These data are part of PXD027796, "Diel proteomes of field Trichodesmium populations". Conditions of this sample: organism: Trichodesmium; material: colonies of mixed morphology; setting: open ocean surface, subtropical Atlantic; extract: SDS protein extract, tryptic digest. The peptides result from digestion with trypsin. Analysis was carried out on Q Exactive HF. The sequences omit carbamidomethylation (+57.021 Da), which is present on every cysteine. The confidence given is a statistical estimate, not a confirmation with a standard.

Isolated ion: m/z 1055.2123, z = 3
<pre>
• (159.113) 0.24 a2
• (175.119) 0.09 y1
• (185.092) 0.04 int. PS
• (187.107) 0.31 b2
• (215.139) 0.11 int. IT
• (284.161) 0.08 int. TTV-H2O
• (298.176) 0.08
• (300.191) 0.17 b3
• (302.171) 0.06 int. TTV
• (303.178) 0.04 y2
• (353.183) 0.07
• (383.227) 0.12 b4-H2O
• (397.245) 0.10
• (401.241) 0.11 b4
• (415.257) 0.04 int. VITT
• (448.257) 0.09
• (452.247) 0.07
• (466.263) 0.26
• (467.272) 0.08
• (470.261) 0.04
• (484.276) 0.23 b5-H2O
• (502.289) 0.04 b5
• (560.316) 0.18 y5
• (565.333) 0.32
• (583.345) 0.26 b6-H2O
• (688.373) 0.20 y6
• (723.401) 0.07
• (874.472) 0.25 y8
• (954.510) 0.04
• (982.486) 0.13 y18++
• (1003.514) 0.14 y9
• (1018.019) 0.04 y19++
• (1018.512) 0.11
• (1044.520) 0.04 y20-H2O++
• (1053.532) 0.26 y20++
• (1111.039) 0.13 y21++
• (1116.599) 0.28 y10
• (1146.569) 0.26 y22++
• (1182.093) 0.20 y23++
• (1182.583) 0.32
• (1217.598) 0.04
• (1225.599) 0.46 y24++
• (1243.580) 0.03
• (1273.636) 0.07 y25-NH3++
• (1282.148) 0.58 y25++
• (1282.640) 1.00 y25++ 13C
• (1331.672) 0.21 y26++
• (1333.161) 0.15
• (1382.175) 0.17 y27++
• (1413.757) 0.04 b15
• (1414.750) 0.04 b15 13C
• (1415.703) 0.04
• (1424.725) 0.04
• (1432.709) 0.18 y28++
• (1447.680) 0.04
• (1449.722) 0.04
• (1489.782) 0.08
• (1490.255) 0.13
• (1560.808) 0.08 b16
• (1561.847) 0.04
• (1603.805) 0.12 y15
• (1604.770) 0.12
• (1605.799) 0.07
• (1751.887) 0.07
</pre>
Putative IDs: {"SVITTVISAADAAGRFPSTSDLESVQGSIQR": 0.99}
Mods: none; Elemental formula: C134H223N39O49; Calculated mass: 3162.6157 Da; Mass error: -0.2 ppm; Share of listed intensity explained: 73%; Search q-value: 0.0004; Neutral mass: 3162.615 Da; Stretches of unproven order: S1-V2, G14-R15, P17-D21, S24-V25, G27-I29